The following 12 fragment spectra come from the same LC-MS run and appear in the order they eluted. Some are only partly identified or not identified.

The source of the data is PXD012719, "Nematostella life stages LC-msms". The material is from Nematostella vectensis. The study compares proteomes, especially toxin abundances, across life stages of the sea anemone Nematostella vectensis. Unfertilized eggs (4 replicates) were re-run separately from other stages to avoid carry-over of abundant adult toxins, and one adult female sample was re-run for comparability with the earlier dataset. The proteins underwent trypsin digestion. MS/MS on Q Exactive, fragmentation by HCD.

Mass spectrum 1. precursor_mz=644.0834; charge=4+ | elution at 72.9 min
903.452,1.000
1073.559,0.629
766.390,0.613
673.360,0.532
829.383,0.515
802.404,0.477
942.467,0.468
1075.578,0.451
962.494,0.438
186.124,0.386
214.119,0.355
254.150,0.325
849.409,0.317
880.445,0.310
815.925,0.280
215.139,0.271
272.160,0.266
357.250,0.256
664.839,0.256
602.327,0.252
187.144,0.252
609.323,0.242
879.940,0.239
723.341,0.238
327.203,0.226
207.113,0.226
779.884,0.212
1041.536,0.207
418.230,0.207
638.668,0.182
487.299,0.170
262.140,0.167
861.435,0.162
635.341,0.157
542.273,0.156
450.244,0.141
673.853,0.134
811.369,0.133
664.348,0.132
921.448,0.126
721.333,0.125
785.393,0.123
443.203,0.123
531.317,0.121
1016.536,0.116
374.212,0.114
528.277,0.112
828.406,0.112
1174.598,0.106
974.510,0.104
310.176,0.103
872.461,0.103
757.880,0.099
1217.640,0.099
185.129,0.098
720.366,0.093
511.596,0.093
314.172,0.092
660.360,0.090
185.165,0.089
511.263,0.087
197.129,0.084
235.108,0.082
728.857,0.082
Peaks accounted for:
m/z 262.140: y2 +DK
m/z 418.230: y4 +GV
m/z 531.317: y5 +I
m/z 660.360: y6 +E
m/z 1217.640: y11
m/z 609.323: y11^2+
m/z 766.390: y13^2+ +WQ
m/z 511.263: y13^3+
m/z 815.925: y14^2+ +V
m/z 872.461: y15^2+ +I
m/z 235.108: b2 +SF
m/z 443.203: b4 +AH
m/z 542.273: b5 +V
m/z 829.383: b8 +GTE
m/z 942.467: b9 +I
m/z 1041.536: b10 +V
m/z 828.406: b15^2+
m/z 450.244: y8-H2O^2+
m/z 664.348: y12-H2O^2+
m/z 664.839: y12-NH3^2+
m/z 757.880: y13-NH3^2+
m/z 811.369: b8-H2O
m/z 207.113: a2
m/z 528.277: internal EIVW
m/z 511.596: y13^3+ iso1
Candidates: {"SFAHVGTEIVWQGKDEKEIGVDK isolated at M+1": "very high, 99%"}
Backbone bonds with an ion: 12 of 22
From protein: GDP-mannose 4,6-dehydratase (NEMVEDRAFT_v1g248392, A7T0R9)
Position in protein: 274-296
Precursor neutral mass: 2572.304 Da (M+1 peak)
Order not shown by the fragments: S1-F2, A3-H4, G6-E8, W11-Q12, G13-D15, E16-K17, G20-V21, D22-K23

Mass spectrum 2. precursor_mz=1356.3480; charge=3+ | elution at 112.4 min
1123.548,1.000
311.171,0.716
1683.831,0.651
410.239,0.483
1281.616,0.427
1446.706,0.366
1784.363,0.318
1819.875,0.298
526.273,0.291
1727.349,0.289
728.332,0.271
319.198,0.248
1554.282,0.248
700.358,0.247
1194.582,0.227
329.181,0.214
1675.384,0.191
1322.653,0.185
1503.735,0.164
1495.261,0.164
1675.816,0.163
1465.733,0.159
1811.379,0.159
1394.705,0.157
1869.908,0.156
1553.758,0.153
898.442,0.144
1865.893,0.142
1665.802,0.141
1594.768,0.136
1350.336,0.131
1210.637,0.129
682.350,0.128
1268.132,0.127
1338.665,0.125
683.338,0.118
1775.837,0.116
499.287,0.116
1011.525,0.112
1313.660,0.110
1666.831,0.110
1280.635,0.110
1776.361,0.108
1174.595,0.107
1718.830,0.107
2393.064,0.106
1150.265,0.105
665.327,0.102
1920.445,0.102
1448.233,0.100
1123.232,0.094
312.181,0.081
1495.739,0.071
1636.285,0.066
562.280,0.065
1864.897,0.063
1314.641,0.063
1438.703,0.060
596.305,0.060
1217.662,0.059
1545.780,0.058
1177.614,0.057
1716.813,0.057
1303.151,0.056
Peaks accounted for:
m/z 312.181: y2 +HR
m/z 526.273: y4 +DV
m/z 728.332: y6 +SD
m/z 898.442: y8 +AV
m/z 1123.548: y10 +PQ
m/z 562.280: y10^2+
m/z 1194.582: y11 +A
m/z 1281.616: y12 +S
m/z 1394.705: y13 +L
m/z 1465.733: y14 +A
m/z 1594.768: y15 +E
m/z 1665.802: y16 +A
m/z 1210.637: y23^2+
m/z 1268.132: y24^2+ +D
m/z 1446.706: y27^2+ +NQD
m/z 1553.758: y29^2+ +TI
m/z 1683.831: y31^2+ +PY
m/z 1727.349: y32^2+ +S
m/z 1784.363: y33^2+ +N
m/z 1819.875: y34^2+ +A
m/z 329.181: b3 +NLT
m/z 499.287: b5 +VA
m/z 700.358: b7 +NS
m/z 1174.595: b11
m/z 1718.830: y32-NH3^2+
m/z 1775.837: y33-NH3^2+
m/z 1811.379: y34-NH3^2+
m/z 311.171: b3-H2O
m/z 410.239: b4-H2O
m/z 596.305: b6-NH3
m/z 682.350: b7-H2O
m/z 683.338: b7-NH3
m/z 1350.336: precursor-NH3^3+
Candidates: {"NLTVANSPYTINQDDANTIINKAEALSAPQAVSDDVHR isolated at M+1": "very high, 99%"}
Backbone bonds with an ion: 20 of 37
From protein: Inorganic pyrophosphatase (NEMVEDRAFT_v1g191879, A7SNY2)
Position in protein: 246-283
Precursor neutral mass: 4066.022 Da (M+1 peak)
Order not shown by the fragments: N1-T3, P8-Y9, T10-I11, N12-D14, A16-K22, P29-Q30, A31-V32, S33-D34, D35-V36, H37-R38

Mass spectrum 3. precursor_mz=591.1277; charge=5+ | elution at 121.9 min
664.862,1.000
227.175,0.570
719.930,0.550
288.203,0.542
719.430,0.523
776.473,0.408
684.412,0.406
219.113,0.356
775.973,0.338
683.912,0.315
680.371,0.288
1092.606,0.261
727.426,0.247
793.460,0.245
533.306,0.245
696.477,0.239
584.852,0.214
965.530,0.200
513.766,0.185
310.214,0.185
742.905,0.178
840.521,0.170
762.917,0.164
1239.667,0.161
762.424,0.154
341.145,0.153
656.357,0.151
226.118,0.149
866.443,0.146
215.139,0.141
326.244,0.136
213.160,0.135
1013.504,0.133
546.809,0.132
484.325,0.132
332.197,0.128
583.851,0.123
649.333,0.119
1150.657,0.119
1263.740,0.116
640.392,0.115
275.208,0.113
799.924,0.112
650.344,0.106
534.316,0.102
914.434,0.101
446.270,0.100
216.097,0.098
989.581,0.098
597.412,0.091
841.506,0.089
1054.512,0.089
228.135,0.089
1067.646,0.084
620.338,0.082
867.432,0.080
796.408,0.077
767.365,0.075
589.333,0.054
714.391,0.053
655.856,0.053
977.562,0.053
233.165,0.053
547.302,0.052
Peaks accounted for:
m/z 275.208: y2 +KK
m/z 727.426: y6
m/z 840.521: y7 +I
m/z 1067.646: y9 +NI
m/z 534.316: y9^2+
m/z 584.852: y10^2+ +T
m/z 664.862: y11^2+ +C(cam)
m/z 714.391: y12^2+ +V
m/z 742.905: y13^2+ +G
m/z 799.924: y14^2+ +N
m/z 227.175: b2 +IL
m/z 326.244: b3 +V
m/z 977.562: b9
m/z 1092.606: b10 +D
m/z 546.809: b10^2+
m/z 1239.667: b11 +F
m/z 620.338: b11^2+
m/z 762.424: b14^2+ +LNG
m/z 1150.657: y10-H2O
m/z 655.856: y11-H2O^2+
m/z 656.357: y11-NH3^2+
Candidates: {"ILVIVSHSQDFLNGVC(cam)TNIIHMALKK isolated at M+1": "very high, 98%"}
Backbone bonds with an ion: 14 of 25
From protein: ATP-binding cassette sub-family F member 2 (NEMVEDRAFT_v1g244883, A7SFE5)
Position in protein: 238-263
Precursor neutral mass: 2950.602 Da (M+1 peak)
Order not shown by the fragments: I4-Q9, N18-I19, H21-L24

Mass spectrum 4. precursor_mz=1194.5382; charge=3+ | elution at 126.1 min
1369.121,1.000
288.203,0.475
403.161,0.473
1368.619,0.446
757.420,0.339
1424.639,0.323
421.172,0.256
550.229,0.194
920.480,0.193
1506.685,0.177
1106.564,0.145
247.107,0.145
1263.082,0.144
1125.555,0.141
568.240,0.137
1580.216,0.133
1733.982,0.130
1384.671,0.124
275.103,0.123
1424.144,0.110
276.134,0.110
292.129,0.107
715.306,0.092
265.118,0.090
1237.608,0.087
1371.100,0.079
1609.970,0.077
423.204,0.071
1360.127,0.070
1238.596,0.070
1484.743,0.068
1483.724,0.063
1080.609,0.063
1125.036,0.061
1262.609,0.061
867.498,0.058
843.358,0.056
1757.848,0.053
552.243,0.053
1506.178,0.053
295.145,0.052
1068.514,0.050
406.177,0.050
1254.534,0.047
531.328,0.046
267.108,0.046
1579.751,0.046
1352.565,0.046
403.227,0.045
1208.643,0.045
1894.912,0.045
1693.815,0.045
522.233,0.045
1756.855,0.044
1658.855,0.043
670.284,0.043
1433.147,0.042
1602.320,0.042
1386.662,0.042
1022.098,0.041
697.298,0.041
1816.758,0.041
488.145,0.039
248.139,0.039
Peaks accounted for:
m/z 288.203: y2 +LR
m/z 403.227: y3 +D
m/z 531.328: y4 +K
m/z 757.420: y6 +PE
m/z 920.480: y7 +Y
m/z 1106.564: y8 +W
m/z 1237.608: y9 +M
m/z 1384.671: y10 +F
m/z 1483.724: y11 +V
m/z 1756.855: y13 +C(cam)I
m/z 1068.514: y18^2+
m/z 1125.036: y19^2+ +L
m/z 1368.619: y23^2+
m/z 1506.178: y25^2+ +FQ
m/z 421.172: b3 +EYQ
m/z 568.240: b4 +F
m/z 715.306: b5 +F
m/z 843.358: b6 +Q
m/z 1360.127: y23-NH3^2+
m/z 1424.144: y24-NH3^2+
m/z 275.103: b2-H2O
m/z 403.161: b3-H2O
m/z 550.229: b4-H2O
m/z 697.298: b5-H2O
m/z 265.118: a2
m/z 248.139: internal QF-CO
m/z 276.134: internal QF
m/z 292.129: internal YQ
m/z 295.145: internal FF
m/z 423.204: internal QFF
m/z 488.145: internal PDC(cam)D
m/z 1369.121: y23^2+ iso1
m/z 1424.639: y24-NH3^2+ iso1
m/z 1506.685: y25^2+ iso1
m/z 1757.848: y13 iso1
Candidates: {"EYQFFQPDC(cam)DLGGGAHC(cam)IVFMWYPEKDLR isolated at M+3": "low, 55%", "EYQFFQ(deam)PDC(cam)DLGGGAHC(cam)IVFMWYPEKDLR isolated at M+2": "low, 40%"}
Deamidation and a 13C precursor both add about 1 Da.
From protein: TCTP domain-containing protein (NEMVEDRAFT_v1g132059, A7SUA9)
Position in protein: 94-122
Precursor neutral mass: 3580.593 Da (M+3 peak)

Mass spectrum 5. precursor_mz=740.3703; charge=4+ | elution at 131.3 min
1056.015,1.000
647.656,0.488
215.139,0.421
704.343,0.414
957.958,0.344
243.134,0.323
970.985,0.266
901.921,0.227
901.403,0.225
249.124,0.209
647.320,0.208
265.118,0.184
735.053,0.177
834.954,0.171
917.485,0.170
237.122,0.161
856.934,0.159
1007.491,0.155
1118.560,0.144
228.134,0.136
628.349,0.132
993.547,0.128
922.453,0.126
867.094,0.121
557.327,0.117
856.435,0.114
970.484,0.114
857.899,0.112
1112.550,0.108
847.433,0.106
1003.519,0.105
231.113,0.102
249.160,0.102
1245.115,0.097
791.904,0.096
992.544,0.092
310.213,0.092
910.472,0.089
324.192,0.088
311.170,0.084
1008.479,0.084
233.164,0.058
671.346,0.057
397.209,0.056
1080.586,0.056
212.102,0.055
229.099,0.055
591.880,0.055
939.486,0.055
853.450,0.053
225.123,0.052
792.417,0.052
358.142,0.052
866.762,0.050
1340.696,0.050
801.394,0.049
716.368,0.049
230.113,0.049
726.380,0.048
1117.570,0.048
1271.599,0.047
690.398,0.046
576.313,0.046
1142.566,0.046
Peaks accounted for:
m/z 397.209: y3 +SYK
m/z 1271.599: y10
m/z 857.899: y14^2+
m/z 901.403: y15^2+ +S
m/z 957.958: y16^2+ +L
m/z 1007.491: y17^2+ +V
m/z 1056.015: y18^2+ +P
m/z 704.343: y18^3+
m/z 1112.550: y19^2+ +I
m/z 243.134: b2 +EL
m/z 311.170: y5-H2O^2+
m/z 225.123: b2-H2O
m/z 324.192: b3-H2O
m/z 716.368: b6-H2O
m/z 1340.696: b12-H2O
m/z 834.954: b15-H2O^2+
m/z 215.139: a2
m/z 212.102: internal QT-H2O
m/z 228.134: internal VQ
m/z 230.113: internal QT
m/z 237.122: internal TY-CO
m/z 265.118: internal TY
m/z 310.213: internal IPV
Candidates: {"ELVQTYIPVLSDAEKEMKDELESYK isolated at M+1": "high, 85%"}
Backbone bonds with an ion: 9 of 24
From protein: Nuclear pore complex protein Nup88 (NEMVEDRAFT_v1g110975, A7SAH3)
Position in protein: 634-658
Precursor neutral mass: 2957.452 Da (M+1 peak)
Order not shown by the fragments: E1-L2, V3-Y6, D12-K15, E16-E22, S23-K25

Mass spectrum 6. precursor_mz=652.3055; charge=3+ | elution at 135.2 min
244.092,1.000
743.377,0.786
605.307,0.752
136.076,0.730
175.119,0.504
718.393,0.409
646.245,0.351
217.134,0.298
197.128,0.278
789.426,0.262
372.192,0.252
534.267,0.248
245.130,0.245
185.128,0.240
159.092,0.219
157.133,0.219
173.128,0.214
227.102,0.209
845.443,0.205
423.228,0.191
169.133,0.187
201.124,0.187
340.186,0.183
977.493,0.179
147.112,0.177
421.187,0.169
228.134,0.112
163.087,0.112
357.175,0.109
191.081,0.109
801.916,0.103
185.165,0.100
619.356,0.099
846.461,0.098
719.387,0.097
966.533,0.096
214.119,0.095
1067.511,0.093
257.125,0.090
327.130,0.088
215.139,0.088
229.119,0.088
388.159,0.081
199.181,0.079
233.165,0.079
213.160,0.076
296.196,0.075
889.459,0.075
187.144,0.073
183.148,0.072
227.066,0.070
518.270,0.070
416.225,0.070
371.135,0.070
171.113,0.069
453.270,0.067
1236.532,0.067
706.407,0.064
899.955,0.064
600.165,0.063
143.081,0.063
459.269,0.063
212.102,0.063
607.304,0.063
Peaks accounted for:
m/z 175.119: y1 +R
m/z 421.187: y3 +MD
m/z 534.267: y4 +L
m/z 605.307: y5 +A
m/z 718.393: y6 +I
m/z 789.426: y7 +A
m/z 1067.511: y9 +DY
m/z 244.092: b2 +DQ
m/z 357.175: b3 +I
m/z 1236.532: b11
m/z 227.066: b2-NH3
m/z 327.130: internal PND
m/z 646.245: internal PNDGFD
m/z 136.076: Y immonium
Candidates: {"DQIPNDGFDYAIALMDR isolated at M+1": "very high, 98%"}
Backbone bonds with an ion: 9 of 16
From protein: Crk-like protein (NEMVEDRAFT_v1g233027, A7SCW1)
Position in protein: 200-216
Precursor neutral mass: 1953.895 Da (M+1 peak)
Order not shown by the fragments: D1-Q2, P4-F8, D9-Y10, M15-D16

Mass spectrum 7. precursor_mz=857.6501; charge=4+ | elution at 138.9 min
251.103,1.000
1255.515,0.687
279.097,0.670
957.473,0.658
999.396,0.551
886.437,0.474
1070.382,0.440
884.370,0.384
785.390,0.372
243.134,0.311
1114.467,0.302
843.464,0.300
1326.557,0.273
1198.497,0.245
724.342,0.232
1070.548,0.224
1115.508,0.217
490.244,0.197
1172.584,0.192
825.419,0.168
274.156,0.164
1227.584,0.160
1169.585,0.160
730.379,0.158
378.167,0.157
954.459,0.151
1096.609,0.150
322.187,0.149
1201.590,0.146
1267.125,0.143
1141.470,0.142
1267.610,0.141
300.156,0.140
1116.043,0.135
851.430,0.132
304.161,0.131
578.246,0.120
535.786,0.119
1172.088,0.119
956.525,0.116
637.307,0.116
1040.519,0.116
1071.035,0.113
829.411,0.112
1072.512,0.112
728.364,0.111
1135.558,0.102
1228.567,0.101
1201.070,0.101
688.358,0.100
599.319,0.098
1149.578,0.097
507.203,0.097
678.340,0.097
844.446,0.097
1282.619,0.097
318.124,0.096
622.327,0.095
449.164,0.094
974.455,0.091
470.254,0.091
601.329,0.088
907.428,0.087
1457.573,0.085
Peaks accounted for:
m/z 599.319: y5
m/z 728.364: y6 +E
m/z 785.390: y7 +G
m/z 886.437: y8 +T
m/z 957.473: y9 +A
m/z 1070.548: y10 +I
m/z 535.786: y10^2+
m/z 829.411: y15^2+
m/z 1135.558: y20^2+
m/z 279.097: b2 +DY
m/z 378.167: b3 +V
m/z 507.203: b4 +E
m/z 578.246: b5 +A
m/z 251.103: a2
m/z 300.156: internal VEA
m/z 449.164: internal MWM
Candidates: {"DYVEAMWMMLQQDKPEDFVIATGETHSVR isolated at M+1": "moderate, 75%", "DYVEAMWMMLQ(deam)QDKPEDFVIATGETHSVR": "very low, 10%", "DYVEAMWMMLQQ(deam)DKPEDFVIATGETHSVR": "very low, 5%"}
Deamidation and a 13C precursor both add about 1 Da.
From protein: GDP-mannose 4,6-dehydratase (NEMVEDRAFT_v1g248392, A7T0R9)
Position in protein: 240-268
Precursor neutral mass: 3426.571 Da (M+1 peak)

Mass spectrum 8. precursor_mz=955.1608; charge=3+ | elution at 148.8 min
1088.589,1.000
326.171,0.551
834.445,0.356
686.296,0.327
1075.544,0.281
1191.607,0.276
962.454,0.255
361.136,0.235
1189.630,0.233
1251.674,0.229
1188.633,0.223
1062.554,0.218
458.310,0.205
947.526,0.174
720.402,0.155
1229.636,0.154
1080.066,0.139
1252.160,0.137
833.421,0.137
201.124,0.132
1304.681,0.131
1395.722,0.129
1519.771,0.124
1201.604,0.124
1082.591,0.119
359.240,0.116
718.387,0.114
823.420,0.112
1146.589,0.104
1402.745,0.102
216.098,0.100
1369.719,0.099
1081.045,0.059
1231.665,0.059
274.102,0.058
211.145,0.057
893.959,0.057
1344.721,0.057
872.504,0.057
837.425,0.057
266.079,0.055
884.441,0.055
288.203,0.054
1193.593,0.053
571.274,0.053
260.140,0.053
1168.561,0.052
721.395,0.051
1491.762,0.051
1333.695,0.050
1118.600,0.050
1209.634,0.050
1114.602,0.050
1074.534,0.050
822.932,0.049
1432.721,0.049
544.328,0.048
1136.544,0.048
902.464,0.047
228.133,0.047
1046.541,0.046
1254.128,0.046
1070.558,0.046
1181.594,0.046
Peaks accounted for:
m/z 288.203: y2 +LR
m/z 458.310: y4 +AV
m/z 720.402: y6 +FD
m/z 834.445: y7 +N
m/z 947.526: y8 +I
m/z 1062.554: y9 +D
m/z 1191.607: y10 +E
m/z 1304.681: y11 +L
m/z 1432.721: y12 +Q
m/z 1519.771: y13 +S
m/z 1088.589: y19^2+
m/z 361.136: b4
m/z 571.274: b6 +PL
m/z 686.296: b7 +D
m/z 1080.066: y19-NH3^2+
m/z 1136.544: b21-NH3^2+
m/z 1193.593: b22-H2O^2+
m/z 201.124: internal LS
m/z 211.145: internal PL
m/z 216.098: internal SQ
m/z 228.133: internal IN
m/z 274.102: internal TGD
m/z 326.171: internal DPL
Candidates: {"STGDPLDPPVHLLSQLEDINFDAVLR isolated at M+2": "very high, 99%"}
Backbone bonds with an ion: 13 of 25
From protein: Nucleoside diphosphate kinase-like domain-containing protein (NEMVEDRAFT_v1g220197, A7T003)
Position in protein: 180-205
Precursor neutral mass: 2862.461 Da (M+2 peak)
Order not shown by the fragments: S1-D4, P5-L6, P8-L13, F21-D22, A23-V24, L25-R26

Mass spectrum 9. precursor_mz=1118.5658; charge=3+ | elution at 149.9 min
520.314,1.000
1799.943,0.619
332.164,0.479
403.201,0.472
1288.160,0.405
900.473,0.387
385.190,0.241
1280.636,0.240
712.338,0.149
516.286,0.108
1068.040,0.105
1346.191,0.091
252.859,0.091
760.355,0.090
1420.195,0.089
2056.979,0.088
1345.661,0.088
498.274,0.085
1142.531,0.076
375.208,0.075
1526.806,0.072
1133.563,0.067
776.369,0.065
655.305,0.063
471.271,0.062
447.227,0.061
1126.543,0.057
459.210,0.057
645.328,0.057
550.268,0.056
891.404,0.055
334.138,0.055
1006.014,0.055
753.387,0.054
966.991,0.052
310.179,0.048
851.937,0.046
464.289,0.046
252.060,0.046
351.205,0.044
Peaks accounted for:
m/z 310.179: y2 +YK
m/z 520.314: y4 +PL
m/z 851.937: y15^2+
m/z 1799.943: y16 +P
m/z 900.473: y16^2+
m/z 1068.040: y19^2+ +GFM
m/z 1288.160: y23^2+
m/z 1345.661: y24^2+ +D
m/z 332.164: b3 +SML
m/z 403.201: b4 +A
m/z 516.286: b5 +L
m/z 385.190: b4-H2O
m/z 498.274: b5-H2O
m/z 375.208: a4
m/z 334.138: internal EGF
m/z 351.205: internal PGPV
m/z 447.227: internal ALFD
m/z 645.328: internal PTLEGF
Candidates: {"SMLALFDPTLEGFMPGPVSEEEDKLVPLYK isolated at M+1": "high, 90%"}
Backbone bonds with an ion: 10 of 29
From protein: Cilia- and flagella-associated protein 61 N-terminal domain-containing protein (NEMVEDRAFT_v1g245069, A7SG85)
Position in protein: 923-952
Precursor neutral mass: 3352.676 Da (M+1 peak)
Order not shown by the fragments: S1-L3, P8-E11, G12-M14, G16-V26, P27-L28, Y29-K30

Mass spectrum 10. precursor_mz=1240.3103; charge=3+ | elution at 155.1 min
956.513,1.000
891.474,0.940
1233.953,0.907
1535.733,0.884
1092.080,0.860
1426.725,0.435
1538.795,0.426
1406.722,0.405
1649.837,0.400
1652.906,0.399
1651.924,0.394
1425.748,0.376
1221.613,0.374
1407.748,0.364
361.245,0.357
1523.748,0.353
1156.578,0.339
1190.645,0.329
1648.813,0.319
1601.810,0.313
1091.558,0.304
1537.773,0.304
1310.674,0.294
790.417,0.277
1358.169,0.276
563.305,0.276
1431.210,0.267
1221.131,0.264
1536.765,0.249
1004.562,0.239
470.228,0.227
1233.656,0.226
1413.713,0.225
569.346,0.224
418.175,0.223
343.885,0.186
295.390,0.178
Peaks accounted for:
m/z 361.245: y3 +LTK
m/z 563.305: y5 +SD
m/z 790.417: y7 +NL
m/z 891.474: y8 +T
m/z 1004.562: y9 +I
m/z 1190.645: y10 +W
m/z 1406.722: y12 +ES
m/z 1535.733: y13 +E
m/z 1648.813: y14 +I
m/z 569.346: b4
m/z 956.513: b7 +LC(cam)N
m/z 1425.748: b12
m/z 1538.795: b13 +L
m/z 1651.924: b14 +I
m/z 1091.558: b18^2+
m/z 1413.713: b23^2+
m/z 1407.748: b12-H2O
m/z 1233.656: precursor-H2O^3+
m/z 1233.953: precursor-NH3^3+
m/z 418.175: internal C(cam)EK
Candidates: {"RWLLLC(cam)NPGLSDLIC(cam)EKIEESWITNLSDLTK isolated at M+2": "high, 90%"}
Backbone bonds with an ion: 14 of 30
From protein: Alpha-1,4 glucan phosphorylase (NEMVEDRAFT_v1g246875, A7SR65)
Position in protein: 477-507
Precursor neutral mass: 3717.909 Da (M+2 peak)
Order not shown by the fragments: R1-L4, L5-N7, P8-D12, C15-K17, E20-S21, N25-L26, S27-D28, L29-K31

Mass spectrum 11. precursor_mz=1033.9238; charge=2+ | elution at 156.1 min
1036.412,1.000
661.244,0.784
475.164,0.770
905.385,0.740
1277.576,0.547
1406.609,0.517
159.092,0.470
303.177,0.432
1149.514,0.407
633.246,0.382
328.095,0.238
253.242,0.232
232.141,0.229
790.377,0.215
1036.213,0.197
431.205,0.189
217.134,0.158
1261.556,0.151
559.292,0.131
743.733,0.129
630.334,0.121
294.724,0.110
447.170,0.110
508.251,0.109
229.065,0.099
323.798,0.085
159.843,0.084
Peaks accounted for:
m/z 232.141: y2 +GR
m/z 303.177: y3 +A
m/z 559.292: y5 +QQ
m/z 630.334: y6 +A
m/z 905.385: y8 +DC(cam)
m/z 1036.412: y9 +M
m/z 1149.514: y10 +L
m/z 1277.576: y11 +Q
m/z 1406.609: y12 +E
m/z 328.095: b3 +C(pyrocam)SP
m/z 475.164: b4 +F
m/z 661.244: b5 +W
m/z 447.170: a4
m/z 633.246: a5
m/z 431.205: internal PFW
m/z 159.092: W immonium
Candidates: {"C(pyrocam)SPFWEQLMDC(cam)AQQAGR": "moderate, 70%"}
Precursor neutral mass: 2065.833 Da

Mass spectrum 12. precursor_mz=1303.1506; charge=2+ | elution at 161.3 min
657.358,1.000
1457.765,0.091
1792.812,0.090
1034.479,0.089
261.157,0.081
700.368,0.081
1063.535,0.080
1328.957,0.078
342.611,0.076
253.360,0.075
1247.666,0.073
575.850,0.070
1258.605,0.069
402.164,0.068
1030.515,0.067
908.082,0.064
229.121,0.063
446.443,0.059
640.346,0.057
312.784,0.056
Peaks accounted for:
m/z 261.157: y2 +NK
m/z 657.358: y6
m/z 1030.515: y9 +EMI
m/z 1457.765: y12 +WQI
m/z 1258.605: y20-NH3^2+
Candidates: {"AQIDQWLEYWQIEMIPALDNK isolated at M+1": "low, 60%"}
Precursor neutral mass: 2604.287 Da (M+1 peak)